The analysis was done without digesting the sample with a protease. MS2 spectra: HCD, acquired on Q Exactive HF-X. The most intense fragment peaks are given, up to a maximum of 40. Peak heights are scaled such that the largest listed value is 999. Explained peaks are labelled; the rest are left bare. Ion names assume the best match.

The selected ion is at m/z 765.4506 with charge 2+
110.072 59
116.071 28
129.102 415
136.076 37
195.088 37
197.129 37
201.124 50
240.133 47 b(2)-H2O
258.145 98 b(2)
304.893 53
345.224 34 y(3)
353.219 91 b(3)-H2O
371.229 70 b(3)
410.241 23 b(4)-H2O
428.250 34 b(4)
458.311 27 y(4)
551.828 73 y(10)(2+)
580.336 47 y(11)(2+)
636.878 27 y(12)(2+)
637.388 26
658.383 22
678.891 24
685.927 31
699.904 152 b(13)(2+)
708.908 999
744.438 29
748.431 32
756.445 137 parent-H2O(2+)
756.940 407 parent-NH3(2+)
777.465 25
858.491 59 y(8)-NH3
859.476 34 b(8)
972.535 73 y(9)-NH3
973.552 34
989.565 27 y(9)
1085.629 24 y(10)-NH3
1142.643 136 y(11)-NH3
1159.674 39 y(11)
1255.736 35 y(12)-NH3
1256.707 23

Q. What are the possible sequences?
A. [Acetyl]-SKIGINGFGRIGRL, probability 99%

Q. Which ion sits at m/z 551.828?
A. That peak, m/z 551.828, is y(10)(2+): the last 10 residues (INGFGRIGRL), charge 2+.